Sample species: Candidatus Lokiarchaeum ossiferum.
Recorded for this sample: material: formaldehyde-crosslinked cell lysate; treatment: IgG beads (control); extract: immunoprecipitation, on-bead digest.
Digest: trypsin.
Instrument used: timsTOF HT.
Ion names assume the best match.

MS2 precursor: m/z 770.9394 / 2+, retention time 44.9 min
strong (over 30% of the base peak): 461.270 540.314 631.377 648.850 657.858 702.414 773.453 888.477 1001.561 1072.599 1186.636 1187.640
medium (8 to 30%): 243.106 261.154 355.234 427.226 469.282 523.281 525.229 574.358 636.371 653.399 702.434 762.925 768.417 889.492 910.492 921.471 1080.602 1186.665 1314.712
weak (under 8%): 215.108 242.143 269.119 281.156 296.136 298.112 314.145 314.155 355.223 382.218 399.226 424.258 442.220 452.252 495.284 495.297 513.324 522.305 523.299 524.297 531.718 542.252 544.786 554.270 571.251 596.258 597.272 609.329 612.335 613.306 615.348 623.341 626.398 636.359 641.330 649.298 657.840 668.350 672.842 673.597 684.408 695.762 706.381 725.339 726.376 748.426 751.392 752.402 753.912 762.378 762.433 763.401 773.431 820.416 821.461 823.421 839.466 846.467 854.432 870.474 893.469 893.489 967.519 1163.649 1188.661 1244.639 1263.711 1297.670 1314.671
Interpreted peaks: 261.154 = y2 +NK; 461.270 = y4 +TV; 574.358 = y5 +I; 631.377 = y6 +G; 702.414 = y7 +A; 773.453 = y8 +A; 888.477 = y9 +D; 1001.561 = y10 +L; 1072.599 = y11 +A; 1186.636 = y12 +N; 1314.712 = y13 +Q; 657.858 = y13(2+); 355.234 = b3 +LIQ; 469.282 = b4 +N; 540.314 = b5 +A; 653.399 = b6 +L; 768.417 = b7 +D; 839.466 = b8 +A; 910.492 = b9 +A; 967.519 = b10 +G; 1080.602 = b11 +I; 684.408 = y7-H2O; 870.474 = y9-H2O; 1297.670 = y13-NH3; 648.850 = y13-H2O(2+); 452.252 = b4-NH3; 522.305 = b5-H2O; 523.281 = b5-NH3; 636.371 = b6-NH3; 751.392 = b7-NH3; 821.461 = b8-H2O; 893.469 = b9-NH3; 1163.649 = b12-H2O; 1263.711 = b13-NH3; 762.433 = prec-NH3(2+); 243.106 = int QN; 314.145 = int QNA; 427.226 = int IQNA; 1187.640 = y12 isotope
Match: LIQNALDAAGITVNK, very high
Molecular formula: C67H117N19O22 | Error: +1.4 ppm | Cleavages seen: 11 of 14 | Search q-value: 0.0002 | From protein: Serine hydroxymethyltransferase (glyA, A0ABY6HW69) | Protein's organism: Candidatus Lokiarchaeum | Order not shown by the fragments: T12-V13, N14-K15